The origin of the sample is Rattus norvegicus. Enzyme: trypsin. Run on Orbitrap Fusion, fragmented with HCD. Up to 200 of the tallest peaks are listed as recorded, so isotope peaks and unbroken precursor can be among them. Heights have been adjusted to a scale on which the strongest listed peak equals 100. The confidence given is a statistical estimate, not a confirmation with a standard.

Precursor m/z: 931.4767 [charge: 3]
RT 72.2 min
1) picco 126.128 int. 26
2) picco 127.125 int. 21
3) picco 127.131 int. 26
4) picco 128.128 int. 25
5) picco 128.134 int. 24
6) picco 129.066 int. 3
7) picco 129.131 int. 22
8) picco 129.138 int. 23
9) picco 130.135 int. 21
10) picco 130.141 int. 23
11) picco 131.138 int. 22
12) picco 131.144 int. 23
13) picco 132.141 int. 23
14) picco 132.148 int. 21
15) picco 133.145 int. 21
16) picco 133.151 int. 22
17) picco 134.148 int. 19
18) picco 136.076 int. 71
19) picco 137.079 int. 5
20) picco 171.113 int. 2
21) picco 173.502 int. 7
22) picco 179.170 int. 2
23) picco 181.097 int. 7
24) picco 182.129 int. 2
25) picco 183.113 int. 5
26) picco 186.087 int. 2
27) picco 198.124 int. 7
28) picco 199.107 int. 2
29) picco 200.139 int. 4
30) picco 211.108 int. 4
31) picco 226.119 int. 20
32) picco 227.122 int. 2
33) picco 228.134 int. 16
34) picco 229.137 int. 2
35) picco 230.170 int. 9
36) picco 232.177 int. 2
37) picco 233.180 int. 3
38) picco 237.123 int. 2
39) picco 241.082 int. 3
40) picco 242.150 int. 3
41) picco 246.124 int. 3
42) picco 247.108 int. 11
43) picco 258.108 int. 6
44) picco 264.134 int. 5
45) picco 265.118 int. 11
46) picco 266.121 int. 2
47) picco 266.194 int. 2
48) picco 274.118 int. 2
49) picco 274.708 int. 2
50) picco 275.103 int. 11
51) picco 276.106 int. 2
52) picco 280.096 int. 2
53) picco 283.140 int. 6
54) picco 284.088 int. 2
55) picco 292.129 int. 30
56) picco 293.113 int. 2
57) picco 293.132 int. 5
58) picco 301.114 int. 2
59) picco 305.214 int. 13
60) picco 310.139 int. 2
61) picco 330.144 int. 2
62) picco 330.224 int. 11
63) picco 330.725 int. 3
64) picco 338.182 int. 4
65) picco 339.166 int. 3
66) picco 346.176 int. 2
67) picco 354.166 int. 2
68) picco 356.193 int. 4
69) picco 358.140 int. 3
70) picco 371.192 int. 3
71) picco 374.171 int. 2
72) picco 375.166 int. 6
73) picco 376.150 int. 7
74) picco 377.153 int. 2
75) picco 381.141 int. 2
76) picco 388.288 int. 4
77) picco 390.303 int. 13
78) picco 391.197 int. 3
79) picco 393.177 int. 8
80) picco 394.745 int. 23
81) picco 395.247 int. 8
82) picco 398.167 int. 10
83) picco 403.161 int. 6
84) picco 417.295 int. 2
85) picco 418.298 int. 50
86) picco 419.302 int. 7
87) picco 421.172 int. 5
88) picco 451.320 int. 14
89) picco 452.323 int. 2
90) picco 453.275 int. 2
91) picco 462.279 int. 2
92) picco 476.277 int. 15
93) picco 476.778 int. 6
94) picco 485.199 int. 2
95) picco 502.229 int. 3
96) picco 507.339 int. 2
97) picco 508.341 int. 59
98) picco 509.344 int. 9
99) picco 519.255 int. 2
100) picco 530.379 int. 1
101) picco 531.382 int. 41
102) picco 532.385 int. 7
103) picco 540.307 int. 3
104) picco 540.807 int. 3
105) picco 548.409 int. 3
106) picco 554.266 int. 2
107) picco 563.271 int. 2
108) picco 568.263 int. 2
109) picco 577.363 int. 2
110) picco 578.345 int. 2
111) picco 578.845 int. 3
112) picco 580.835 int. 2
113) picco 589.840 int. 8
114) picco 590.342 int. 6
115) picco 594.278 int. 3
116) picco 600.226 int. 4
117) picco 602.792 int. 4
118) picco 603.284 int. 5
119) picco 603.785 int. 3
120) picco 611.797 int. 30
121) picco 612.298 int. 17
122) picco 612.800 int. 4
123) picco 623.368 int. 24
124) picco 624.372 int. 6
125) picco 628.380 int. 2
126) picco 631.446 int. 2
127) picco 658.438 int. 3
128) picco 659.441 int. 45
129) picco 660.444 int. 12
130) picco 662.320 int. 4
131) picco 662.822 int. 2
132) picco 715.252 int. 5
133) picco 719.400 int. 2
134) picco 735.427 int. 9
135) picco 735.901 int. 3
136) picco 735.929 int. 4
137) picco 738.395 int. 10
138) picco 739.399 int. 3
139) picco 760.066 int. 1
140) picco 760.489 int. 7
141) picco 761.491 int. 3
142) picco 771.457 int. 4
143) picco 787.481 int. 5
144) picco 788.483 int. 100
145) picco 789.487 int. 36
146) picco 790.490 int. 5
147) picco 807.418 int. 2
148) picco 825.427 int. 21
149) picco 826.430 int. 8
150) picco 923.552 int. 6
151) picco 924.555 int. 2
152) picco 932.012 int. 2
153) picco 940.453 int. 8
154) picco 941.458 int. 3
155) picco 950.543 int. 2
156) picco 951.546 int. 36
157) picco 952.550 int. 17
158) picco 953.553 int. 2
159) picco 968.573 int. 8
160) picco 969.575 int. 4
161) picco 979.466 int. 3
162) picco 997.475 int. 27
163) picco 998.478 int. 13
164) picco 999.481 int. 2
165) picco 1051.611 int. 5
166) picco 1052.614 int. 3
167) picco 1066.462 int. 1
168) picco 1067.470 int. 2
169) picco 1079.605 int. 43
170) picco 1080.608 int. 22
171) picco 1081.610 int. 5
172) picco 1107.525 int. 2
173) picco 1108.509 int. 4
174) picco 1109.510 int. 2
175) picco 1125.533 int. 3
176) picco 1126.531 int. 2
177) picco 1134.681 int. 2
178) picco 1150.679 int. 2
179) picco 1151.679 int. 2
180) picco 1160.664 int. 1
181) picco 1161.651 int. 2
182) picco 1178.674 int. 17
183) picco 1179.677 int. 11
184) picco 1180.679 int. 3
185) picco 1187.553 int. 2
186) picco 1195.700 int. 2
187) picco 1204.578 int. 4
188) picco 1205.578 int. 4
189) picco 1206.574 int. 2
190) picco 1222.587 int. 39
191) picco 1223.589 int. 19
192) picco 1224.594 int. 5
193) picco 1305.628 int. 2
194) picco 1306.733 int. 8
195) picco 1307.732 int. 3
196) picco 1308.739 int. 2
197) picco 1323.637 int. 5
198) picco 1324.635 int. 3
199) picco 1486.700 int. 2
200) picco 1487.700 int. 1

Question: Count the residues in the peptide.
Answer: The peptide is 19 residues long.

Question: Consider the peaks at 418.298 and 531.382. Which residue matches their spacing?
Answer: A gap of 113.084 fits leucine or isoleucine (L/I), residue mass 113.084.

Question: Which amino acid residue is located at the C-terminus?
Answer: Lysine, i.e. K.

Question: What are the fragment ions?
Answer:
  788.483 b4
  136.076 imm Y
  508.341 y2
  418.298 b1
  659.441 b3
  1079.605 b6
  531.382 b2
  1222.587 y9
  951.546 b5
  789.487 b4 13C
  611.797 y9²⁺
  292.129 int. YQ
  997.475 y7
  127.131 reporter ion
  126.128 reporter ion
  128.128 reporter ion
  128.134 reporter ion
  623.368 y3
  131.144 reporter ion
  130.141 reporter ion
  132.141 reporter ion
  129.138 reporter ion
  129.131 reporter ion
  1080.608 b6 13C
  131.138 reporter ion
  133.151 reporter ion
  825.427 y5
  133.145 reporter ion
  132.148 reporter ion
  130.135 reporter ion
  127.125 reporter ion
  226.119 int. PQ
  1223.589 y9 13C
  134.148 reporter ion
  612.298 y9²⁺ 13C
  1178.674 b7
  952.550 b5 13C
  228.134 int. QV
  451.320 y1
  390.303 a1
  305.214 cleaved tag
  998.478 y7 13C
  660.444 b3 13C
  275.103 int. EY-H2O
  247.108 int. YT-H2O
  1179.677 b7 13C
  265.118 int. YT
  738.395 y4
  398.167 int. PQGD
  509.344 y2 13C
  826.430 y5 13C
  1306.733 b8
  393.177 int. QYT
  940.453 y6
  181.097 int. TP-H2O
  532.385 b2 13C
  198.124 int. PQ-CO
  760.489 a4
  419.302 b1 13C
  923.552 a5
  375.166 int. QYT-H2O
  624.372 y3 13C
  403.161 int. QEY-H2O
  258.108 int. QE
  283.140 int. PQG
  293.132 int. YQ 13C
  137.079 imm Y 13C
  264.134 int. YQ-CO
  1224.594 y9 13C2
  1051.611 a6
  1323.637 y10
  421.172 int. QEY
  790.490 b4 13C2
  603.284 y9-NH3²⁺
  1081.610 b6 13C2
  1108.509 y8-NH3
  602.792 y9-H2O²⁺
  771.457 b4-NH3
  600.226 int. PQGDSD
  356.193 int. QVQ
  1204.578 y9-H2O
  612.800 y9²⁺ 13C2
  200.139 int. QV-CO
  1205.578 y9-H2O 13C
  662.320 y10²⁺
  1052.614 a6 13C
  1307.732 b8 13C
  1125.533 y8
  603.785 y9-NH3²⁺ 13C
  761.491 a4 13C
  371.192 int. LQE
  391.197 int. YQV
  1324.635 y10 13C
  242.150 int. LQ
  941.458 y6 13C
  739.399 y4 13C
  1180.679 b7 13C2
  979.466 y7-H2O
  1150.679 a7
  1109.510 y8-NH3 13C
  953.553 b5 13C2
  631.446 a3
  924.555 a5 13C
  554.266 y8-H2O²⁺
  1126.531 y8 13C
  199.107 int. TP
  171.113 int. TP-CO
  237.123 int. YT-CO
  301.114 int. QGD
  229.137 int. QV 13C
  563.271 y8²⁺
  293.113 int. EY
  1151.679 a7 13C
  485.199 int. PQGDS
  227.122 int. PQ 13C
  662.822 y10²⁺ 13C
  276.106 int. EY-H2O 13C
  999.481 y7 13C2
  452.323 y1 13C
  186.087 int. QG
  1486.700 y11
  266.121 int. YT 13C
  1206.574 y9-H2O 13C2
  807.418 y5-H2O
  519.255 int. YQVQ
  1308.739 b8 13C2
  1305.628 y10-H2O
  1107.525 y8-H2O
  1161.651 b7-NH3
  1487.700 y11 13C
  1160.664 b7-H2O

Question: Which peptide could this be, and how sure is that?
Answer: [TMTpro]-ILQEYQVQYTPQGDSDDGK[TMTpro]
Est. probability: 99%

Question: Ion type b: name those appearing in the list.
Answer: b1, b2, b3, b4, b5, b6, b7 and b8.